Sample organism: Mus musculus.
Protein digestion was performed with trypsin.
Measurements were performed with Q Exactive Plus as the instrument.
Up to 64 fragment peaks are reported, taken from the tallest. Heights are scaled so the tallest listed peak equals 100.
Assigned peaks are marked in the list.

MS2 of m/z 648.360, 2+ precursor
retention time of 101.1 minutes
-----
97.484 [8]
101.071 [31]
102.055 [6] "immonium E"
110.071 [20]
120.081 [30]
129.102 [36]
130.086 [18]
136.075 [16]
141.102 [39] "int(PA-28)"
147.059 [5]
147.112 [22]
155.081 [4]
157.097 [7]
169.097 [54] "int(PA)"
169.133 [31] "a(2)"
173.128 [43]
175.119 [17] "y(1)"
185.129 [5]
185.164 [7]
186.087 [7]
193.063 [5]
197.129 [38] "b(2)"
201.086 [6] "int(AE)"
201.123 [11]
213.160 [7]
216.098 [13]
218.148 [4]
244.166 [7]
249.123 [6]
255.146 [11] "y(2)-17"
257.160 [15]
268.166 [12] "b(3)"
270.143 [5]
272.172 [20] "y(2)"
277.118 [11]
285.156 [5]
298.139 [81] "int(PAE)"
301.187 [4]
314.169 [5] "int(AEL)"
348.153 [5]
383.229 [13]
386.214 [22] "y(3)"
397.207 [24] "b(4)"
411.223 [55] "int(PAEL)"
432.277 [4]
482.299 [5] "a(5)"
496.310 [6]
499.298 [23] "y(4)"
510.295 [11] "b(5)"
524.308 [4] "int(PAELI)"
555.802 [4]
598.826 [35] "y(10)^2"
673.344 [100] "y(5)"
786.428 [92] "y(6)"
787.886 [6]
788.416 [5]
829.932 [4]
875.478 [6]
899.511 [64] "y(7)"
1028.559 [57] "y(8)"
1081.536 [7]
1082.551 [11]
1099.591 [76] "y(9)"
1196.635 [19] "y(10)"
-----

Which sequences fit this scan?
VPAELIC(pam)LNPR (prob. 90%)